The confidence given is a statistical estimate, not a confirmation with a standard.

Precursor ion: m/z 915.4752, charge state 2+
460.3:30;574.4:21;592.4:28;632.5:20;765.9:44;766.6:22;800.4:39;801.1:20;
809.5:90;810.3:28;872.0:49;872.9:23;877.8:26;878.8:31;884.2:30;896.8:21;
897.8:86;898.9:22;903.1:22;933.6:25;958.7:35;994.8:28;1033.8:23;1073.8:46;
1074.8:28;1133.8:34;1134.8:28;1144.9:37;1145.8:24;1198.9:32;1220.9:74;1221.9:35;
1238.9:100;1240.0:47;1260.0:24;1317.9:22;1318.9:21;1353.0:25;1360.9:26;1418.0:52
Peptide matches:
1. IVSIGTDAN(deam)GNVDIAELK (0.95)
Intensity explained: 21%
Backbone bonds with an ion: 6 of 17
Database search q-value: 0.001
Neutral mass: 1828.936 Da
Residues whose order the peaks leave open: I1-I4, G10-K18
Explained peaks: 958.7 = y9 | 1073.8 = y10 | 1074.8 = y10 isotope | 1144.9 = y11 | 1145.8 = y11 isotope | 1260.0 = y12 | 1353.0 = b14-H2O | 1360.9 = y13 | 1418.0 = y14

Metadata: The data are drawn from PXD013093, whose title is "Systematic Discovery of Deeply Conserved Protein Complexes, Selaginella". Sample organism: Selaginella moellendorffii. Experimental condition: run type: fraction series; material: green tissue; extract: native protein extract, size exclusion chromatography; fraction: SEC fraction 06. Cleavage enzyme: trypsin. These spectra were measured on Orbitrap Fusion Lumos. Expect fragment mass errors of up to 0.5 m/z.